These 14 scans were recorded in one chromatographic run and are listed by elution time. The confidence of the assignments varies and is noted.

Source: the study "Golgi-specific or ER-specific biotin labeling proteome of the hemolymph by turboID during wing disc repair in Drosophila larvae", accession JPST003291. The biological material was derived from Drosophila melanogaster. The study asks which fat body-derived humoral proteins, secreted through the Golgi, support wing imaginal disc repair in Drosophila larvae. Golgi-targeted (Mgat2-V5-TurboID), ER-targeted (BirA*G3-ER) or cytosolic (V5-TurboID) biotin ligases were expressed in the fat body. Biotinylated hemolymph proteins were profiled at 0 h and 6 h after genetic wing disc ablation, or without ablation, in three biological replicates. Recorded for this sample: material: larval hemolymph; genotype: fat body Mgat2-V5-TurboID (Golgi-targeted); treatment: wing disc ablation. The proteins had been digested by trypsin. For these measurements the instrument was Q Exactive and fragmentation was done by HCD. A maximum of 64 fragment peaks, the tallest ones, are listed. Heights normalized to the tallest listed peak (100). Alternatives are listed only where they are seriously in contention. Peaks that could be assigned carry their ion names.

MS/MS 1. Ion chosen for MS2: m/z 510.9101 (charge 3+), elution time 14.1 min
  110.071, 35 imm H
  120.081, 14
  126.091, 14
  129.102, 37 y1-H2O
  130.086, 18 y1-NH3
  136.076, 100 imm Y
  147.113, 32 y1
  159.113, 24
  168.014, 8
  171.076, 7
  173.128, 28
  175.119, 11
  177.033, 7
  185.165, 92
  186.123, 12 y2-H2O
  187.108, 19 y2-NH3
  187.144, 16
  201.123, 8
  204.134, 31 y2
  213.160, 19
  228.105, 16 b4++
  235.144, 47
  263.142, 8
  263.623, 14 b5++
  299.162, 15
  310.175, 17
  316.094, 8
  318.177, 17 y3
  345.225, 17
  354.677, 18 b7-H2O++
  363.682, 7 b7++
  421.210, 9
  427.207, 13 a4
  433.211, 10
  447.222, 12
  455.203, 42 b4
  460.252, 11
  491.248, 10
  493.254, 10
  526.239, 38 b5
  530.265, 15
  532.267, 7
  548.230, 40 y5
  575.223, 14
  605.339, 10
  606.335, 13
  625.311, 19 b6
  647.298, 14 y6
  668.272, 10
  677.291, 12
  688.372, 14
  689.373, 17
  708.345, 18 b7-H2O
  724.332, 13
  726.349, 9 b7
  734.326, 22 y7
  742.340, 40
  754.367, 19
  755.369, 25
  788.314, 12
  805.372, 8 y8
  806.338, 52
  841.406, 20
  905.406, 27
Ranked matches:
- (+26)-AGYHAVTASVDDNGK (85%)
Modified residues: an acetaldehyde adduct on the N-terminus | Calculated monoisotopic mass: 1529.7110 Da | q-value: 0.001 | Protein match: Fondue, isoform B (fon, Q9VIX7) | Location: 555-569 | Neutral mass: 1529.708 Da

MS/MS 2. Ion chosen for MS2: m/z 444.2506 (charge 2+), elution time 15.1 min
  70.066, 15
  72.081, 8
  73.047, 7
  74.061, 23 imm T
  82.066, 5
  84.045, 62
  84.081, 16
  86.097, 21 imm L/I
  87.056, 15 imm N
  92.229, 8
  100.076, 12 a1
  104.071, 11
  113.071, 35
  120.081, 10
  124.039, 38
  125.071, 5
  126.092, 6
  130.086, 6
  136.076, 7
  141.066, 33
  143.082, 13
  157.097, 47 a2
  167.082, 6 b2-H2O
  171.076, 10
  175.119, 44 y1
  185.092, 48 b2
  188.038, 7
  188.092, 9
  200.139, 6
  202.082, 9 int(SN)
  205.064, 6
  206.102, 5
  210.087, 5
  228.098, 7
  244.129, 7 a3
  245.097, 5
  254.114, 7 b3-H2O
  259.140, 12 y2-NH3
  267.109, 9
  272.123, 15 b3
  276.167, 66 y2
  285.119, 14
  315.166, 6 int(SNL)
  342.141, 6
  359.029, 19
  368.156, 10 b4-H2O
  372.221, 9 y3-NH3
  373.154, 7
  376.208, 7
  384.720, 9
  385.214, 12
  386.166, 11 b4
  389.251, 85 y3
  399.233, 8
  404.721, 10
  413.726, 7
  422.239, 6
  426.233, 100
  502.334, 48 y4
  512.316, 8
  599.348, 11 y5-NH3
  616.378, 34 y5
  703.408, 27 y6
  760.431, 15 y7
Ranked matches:
- (+26)-TGSNLITR (90%)
Modified residues: an acetaldehyde adduct on the N-terminus | Calculated monoisotopic mass: 886.4872 Da | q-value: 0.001 | Protein match: Larval serum protein 1 alpha chain (Lsp1alpha, P11995) | Location: 649-656 | Neutral mass: 886.487 Da

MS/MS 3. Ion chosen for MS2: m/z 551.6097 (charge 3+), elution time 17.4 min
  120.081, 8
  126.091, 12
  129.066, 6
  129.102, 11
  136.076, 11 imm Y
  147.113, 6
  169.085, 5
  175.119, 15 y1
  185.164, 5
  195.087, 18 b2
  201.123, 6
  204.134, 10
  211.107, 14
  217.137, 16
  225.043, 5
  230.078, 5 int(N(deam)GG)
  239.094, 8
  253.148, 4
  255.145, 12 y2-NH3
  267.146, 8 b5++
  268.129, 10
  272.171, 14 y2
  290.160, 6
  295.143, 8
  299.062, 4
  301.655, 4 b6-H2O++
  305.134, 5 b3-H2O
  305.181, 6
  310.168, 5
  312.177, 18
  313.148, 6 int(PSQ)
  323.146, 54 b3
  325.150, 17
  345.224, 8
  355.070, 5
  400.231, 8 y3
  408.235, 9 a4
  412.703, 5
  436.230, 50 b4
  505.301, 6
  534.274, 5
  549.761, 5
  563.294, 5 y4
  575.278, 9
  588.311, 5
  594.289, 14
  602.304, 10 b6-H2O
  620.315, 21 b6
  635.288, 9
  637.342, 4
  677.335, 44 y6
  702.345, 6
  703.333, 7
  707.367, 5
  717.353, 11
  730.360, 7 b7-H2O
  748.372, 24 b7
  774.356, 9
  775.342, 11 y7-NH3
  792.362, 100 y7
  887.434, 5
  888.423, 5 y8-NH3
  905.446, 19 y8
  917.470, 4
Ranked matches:
- GHQIPSQIN(deam)GGYQPR (90%)
Modified residues: deamidation on N9 | Calculated monoisotopic mass: 1651.8067 Da | Protein match: SD02860p (teq, Q960G6) | Location: 834-848 | Neutral mass: 1651.807 Da

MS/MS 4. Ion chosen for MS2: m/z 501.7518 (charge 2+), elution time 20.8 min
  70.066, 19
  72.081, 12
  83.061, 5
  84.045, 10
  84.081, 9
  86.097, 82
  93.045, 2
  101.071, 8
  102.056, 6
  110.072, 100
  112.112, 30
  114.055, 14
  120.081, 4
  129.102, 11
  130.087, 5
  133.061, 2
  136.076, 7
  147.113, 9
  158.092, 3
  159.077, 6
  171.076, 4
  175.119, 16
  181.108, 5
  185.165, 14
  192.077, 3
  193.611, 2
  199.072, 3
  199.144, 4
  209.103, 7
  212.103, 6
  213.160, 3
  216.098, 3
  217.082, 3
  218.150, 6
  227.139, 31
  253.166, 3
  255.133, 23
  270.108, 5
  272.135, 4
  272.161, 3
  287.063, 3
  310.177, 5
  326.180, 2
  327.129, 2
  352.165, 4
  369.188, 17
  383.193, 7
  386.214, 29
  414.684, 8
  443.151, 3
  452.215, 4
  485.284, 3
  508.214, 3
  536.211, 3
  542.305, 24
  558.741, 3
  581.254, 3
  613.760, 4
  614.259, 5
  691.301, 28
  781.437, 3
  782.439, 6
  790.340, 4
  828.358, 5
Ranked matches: no peptide assigned
Neutral mass: 1001.489 Da

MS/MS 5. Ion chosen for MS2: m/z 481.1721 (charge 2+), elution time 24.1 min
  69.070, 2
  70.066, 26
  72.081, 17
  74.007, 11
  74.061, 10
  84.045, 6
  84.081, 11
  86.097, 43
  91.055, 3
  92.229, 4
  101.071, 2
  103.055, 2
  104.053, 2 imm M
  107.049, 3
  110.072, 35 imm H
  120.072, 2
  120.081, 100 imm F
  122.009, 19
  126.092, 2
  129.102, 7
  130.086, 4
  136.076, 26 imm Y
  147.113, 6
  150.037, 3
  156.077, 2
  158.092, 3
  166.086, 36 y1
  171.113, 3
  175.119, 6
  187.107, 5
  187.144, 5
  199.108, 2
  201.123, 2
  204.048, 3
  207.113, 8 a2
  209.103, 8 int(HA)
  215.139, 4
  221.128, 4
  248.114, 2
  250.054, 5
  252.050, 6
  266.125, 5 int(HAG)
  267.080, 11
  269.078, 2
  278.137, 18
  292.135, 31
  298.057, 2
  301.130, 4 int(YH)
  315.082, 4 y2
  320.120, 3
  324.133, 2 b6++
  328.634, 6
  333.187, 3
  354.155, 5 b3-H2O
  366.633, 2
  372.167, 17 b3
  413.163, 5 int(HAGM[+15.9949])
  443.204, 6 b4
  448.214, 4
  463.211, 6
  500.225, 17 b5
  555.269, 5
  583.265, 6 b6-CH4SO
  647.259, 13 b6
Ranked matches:
- AYHAGM[+15.9949]C[+45.9877]F (65%)
Neutral mass: 960.330 Da

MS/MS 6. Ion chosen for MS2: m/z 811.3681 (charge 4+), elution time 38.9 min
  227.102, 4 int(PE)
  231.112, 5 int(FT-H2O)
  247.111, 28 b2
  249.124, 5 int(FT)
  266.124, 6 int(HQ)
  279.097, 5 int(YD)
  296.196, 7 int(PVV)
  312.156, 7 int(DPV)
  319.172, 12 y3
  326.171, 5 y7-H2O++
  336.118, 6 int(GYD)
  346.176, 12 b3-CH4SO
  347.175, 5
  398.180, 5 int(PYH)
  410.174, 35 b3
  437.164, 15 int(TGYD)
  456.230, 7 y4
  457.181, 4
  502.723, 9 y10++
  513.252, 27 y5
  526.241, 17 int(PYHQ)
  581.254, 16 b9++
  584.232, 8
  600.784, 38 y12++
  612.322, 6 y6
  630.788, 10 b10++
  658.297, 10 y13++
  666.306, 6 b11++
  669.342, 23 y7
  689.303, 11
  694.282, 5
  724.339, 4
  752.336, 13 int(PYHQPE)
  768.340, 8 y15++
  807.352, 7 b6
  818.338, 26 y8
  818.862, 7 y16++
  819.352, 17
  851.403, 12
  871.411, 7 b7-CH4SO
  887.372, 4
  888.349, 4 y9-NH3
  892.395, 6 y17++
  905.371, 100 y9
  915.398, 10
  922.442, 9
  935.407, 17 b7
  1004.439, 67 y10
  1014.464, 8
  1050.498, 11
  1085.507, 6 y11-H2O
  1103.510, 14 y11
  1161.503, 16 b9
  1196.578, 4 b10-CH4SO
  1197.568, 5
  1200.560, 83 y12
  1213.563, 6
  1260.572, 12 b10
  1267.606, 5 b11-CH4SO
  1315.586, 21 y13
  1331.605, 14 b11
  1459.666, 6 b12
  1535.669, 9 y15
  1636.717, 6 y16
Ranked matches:
- M[+15.9949]VYPYHQPEVAQFTGYDPVVSC[+45.9877]GVGHGSR (90%)
Protein match: Larval serum protein 2 (Lsp2, Q24388) | Location: 630-658 | Neutral mass: 3241.443 Da

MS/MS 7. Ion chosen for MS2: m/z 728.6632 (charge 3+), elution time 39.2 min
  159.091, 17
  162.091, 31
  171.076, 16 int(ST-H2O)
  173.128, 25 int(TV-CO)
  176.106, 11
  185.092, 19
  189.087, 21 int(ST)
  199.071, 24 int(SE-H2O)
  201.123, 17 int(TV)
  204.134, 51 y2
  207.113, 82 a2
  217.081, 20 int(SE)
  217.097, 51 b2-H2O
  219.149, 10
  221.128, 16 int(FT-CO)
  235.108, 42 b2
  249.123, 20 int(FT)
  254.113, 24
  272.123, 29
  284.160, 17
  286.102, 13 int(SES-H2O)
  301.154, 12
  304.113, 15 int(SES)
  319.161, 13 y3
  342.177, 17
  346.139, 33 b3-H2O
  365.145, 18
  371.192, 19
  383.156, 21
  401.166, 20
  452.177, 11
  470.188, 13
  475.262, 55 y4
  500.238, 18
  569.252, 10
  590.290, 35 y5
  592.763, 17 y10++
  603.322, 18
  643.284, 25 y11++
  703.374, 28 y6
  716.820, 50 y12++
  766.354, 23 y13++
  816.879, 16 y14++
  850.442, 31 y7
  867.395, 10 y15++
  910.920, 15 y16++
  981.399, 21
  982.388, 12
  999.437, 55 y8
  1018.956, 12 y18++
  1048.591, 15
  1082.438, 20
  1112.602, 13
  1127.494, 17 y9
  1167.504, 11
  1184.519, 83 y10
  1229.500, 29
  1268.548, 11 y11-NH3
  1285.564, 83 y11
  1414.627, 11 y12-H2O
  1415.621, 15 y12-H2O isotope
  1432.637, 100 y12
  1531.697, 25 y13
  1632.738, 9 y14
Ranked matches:
- FSESTTVFTGQC[+45.9877]FIDRN[+0.9840]GK (90%)
Protein match: Avidin (AVD, P02701) | Location: 96-114 | Neutral mass: 2182.968 Da

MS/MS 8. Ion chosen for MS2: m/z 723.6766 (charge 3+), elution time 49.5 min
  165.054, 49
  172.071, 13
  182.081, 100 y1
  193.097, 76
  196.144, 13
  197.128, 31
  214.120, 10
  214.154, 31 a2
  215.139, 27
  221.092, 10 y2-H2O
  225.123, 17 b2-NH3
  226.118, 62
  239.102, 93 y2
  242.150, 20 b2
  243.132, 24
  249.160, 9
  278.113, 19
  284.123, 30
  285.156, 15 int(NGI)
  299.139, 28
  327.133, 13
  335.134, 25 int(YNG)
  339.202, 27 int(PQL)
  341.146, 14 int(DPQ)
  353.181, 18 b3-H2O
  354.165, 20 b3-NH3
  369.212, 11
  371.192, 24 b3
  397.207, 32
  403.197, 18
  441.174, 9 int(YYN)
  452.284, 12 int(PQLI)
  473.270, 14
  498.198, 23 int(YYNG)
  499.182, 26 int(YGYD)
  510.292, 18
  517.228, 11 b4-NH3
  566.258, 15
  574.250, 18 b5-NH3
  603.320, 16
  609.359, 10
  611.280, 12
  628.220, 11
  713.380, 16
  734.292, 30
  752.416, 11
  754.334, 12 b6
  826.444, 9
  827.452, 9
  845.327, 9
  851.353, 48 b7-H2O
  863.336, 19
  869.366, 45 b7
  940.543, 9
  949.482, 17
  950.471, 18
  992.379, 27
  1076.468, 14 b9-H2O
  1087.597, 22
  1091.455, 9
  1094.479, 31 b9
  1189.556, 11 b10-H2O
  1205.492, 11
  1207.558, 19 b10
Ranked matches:
- QIEYGYDPQLIYYNGIGY (90%)
Modified residues: none | Calculated monoisotopic mass: 2168.0102 Da | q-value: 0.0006 | Protein match: Larval serum protein 1 gamma chain (Lsp1gamma, P11997) | Location: 352-369 | Neutral mass: 2168.008 Da

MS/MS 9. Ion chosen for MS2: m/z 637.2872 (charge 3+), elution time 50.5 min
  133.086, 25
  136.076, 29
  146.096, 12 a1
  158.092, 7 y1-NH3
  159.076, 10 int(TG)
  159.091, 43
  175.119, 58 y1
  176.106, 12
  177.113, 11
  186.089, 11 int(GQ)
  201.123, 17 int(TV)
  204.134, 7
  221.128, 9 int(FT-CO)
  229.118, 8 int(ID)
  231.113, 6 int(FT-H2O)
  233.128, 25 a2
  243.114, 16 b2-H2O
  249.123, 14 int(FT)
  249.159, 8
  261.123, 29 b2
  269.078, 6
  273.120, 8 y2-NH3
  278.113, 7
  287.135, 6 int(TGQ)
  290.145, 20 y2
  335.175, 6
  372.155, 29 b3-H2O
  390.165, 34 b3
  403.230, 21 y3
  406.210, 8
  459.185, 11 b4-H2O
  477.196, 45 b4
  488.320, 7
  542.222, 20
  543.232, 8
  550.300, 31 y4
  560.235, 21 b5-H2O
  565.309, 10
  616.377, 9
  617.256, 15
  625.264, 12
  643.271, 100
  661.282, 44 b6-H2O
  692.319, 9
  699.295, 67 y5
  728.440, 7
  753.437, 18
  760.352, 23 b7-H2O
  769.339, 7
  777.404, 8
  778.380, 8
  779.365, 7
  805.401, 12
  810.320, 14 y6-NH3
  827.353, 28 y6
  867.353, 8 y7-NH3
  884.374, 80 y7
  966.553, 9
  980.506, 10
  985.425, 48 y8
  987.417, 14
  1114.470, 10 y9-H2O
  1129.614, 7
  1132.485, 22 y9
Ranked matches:
- [+26.0157]-FSESTTVFTGQC[+45.9877]FIDR (40%)
Neutral mass: 1908.840 Da

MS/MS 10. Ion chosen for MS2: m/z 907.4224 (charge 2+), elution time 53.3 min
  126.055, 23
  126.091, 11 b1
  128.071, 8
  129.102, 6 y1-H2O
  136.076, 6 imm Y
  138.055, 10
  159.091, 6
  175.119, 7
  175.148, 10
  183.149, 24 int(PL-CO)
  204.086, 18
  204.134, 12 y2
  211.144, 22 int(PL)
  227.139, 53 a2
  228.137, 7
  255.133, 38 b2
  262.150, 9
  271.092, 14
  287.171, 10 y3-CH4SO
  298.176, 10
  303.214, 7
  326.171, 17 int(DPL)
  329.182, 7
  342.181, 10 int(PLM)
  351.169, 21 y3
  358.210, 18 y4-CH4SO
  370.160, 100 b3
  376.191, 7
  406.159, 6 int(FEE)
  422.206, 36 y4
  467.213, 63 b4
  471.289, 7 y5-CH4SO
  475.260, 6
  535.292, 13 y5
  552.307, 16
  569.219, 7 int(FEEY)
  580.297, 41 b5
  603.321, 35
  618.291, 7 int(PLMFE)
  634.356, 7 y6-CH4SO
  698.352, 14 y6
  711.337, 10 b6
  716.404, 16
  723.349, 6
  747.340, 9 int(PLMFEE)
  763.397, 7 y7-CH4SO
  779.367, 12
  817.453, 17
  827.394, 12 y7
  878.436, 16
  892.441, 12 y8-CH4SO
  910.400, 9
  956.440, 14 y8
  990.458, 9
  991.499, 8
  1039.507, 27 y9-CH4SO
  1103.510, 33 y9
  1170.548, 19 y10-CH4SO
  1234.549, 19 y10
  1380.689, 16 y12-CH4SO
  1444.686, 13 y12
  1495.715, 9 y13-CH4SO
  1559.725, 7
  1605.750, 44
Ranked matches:
- (+26)-VEDPLMFEEYIAM(ox)GK (90%)
Modified residues: an acetaldehyde adduct on the N-terminus and oxidation on M13 | Calculated monoisotopic mass: 1812.8314 Da | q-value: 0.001 | Protein match: Larval serum protein 1 alpha chain (Lsp1alpha, P11995) | Location: 46-60 | Neutral mass: 1812.830 Da

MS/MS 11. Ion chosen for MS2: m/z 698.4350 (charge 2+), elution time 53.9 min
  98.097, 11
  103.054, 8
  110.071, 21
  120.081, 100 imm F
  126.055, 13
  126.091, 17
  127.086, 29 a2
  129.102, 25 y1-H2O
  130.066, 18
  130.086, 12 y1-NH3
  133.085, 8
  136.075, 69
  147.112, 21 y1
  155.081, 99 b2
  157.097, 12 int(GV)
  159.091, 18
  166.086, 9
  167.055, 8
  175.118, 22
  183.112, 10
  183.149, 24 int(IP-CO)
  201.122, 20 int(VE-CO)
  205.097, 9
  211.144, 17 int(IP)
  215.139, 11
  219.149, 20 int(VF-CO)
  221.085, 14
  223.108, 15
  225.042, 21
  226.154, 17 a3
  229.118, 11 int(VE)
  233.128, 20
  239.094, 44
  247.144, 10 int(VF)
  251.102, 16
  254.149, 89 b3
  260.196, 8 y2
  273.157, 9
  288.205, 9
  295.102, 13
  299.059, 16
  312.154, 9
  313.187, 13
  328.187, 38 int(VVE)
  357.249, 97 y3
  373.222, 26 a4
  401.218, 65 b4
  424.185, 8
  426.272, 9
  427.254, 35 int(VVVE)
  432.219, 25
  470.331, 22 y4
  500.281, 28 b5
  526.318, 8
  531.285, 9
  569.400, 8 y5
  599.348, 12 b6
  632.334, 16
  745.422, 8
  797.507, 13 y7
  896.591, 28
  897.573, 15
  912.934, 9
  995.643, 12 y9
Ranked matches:
- (+26)-AGVFVVVEVIPLK (90%)
Modified residues: an acetaldehyde adduct on the N-terminus | Calculated monoisotopic mass: 1394.8537 Da | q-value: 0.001 | Protein match: Hemolectin (Hml, Q9U5D0) | Location: 1444-1456 | Neutral mass: 1394.855 Da

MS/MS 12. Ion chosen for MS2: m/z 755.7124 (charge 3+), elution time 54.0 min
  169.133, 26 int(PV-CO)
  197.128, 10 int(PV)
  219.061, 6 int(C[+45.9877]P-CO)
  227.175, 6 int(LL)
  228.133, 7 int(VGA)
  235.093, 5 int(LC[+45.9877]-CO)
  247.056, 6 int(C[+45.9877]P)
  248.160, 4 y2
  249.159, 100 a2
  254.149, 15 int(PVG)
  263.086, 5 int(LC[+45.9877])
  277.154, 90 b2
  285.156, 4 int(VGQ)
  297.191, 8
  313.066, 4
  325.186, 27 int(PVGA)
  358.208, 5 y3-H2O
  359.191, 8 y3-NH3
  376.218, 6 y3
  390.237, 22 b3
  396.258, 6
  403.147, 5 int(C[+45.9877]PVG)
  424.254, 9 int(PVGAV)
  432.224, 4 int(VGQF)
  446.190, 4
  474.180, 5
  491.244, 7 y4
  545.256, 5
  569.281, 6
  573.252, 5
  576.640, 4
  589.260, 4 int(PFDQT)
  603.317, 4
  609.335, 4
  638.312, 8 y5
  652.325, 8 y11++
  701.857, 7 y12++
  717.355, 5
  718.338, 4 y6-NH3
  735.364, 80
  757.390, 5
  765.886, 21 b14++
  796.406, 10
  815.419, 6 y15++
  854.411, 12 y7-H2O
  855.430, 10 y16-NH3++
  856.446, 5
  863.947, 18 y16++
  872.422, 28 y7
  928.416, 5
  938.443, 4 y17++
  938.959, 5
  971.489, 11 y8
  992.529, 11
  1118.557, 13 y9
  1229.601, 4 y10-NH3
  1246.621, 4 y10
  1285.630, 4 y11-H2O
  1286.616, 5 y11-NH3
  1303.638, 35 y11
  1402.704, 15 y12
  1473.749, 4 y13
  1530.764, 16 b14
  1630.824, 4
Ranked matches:
- YLLC[+45.9877]PVGAVGQFVHPFDQTK (90%)
Neutral mass: 2264.115 Da

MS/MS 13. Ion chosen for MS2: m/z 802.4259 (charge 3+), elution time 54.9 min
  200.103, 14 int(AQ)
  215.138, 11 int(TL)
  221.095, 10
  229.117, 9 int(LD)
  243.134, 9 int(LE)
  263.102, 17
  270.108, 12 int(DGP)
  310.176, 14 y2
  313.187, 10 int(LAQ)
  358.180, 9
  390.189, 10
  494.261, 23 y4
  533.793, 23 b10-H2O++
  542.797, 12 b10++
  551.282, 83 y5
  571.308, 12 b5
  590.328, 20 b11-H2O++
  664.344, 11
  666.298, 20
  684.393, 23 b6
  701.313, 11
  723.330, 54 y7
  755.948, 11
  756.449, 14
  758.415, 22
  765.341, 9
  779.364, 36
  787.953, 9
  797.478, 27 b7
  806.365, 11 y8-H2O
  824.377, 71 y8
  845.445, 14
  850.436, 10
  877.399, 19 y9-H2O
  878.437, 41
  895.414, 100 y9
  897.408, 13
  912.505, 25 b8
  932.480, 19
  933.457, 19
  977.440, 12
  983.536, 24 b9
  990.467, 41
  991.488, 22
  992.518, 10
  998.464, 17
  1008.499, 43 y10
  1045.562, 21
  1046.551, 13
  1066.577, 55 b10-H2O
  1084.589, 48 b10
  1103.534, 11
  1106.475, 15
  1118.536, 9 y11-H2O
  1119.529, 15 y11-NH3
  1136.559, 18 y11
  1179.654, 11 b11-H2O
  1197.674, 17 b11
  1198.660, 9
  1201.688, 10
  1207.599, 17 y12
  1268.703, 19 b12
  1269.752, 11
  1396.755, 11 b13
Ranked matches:
- KEALELLDATLAQLATGDGPSYK selected as M+1 (99%)
Modified residues: none | Calculated monoisotopic mass: 2403.2533 Da | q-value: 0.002 | Protein match: Cystatin-like protein (Cys, P23779) | Location: 40-62 | Neutral mass: 2404.256 Da (M+1 peak)

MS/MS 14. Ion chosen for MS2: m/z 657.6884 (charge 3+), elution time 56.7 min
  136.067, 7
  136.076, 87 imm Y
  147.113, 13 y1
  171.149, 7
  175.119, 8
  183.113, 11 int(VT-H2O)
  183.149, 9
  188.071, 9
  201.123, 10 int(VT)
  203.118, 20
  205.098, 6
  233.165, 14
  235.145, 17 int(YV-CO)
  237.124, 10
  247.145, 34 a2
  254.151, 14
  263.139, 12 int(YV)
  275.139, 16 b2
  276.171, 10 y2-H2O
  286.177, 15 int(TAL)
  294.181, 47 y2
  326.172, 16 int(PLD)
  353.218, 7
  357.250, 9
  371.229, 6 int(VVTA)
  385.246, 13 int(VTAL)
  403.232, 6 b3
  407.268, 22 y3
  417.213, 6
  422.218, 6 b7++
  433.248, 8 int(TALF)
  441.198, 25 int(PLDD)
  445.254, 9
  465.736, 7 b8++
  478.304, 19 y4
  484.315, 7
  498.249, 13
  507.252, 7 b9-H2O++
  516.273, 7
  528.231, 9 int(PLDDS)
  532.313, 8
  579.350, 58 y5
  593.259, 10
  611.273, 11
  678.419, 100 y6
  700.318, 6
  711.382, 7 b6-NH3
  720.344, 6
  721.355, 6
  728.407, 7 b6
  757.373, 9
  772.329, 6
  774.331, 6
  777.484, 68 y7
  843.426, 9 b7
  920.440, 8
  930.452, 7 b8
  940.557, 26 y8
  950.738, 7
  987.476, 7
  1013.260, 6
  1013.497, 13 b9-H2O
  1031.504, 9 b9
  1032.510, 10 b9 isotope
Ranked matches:
- (+26)-TFKPLDDSTYVVTALFK (75%)
Neutral mass: 1970.043 Da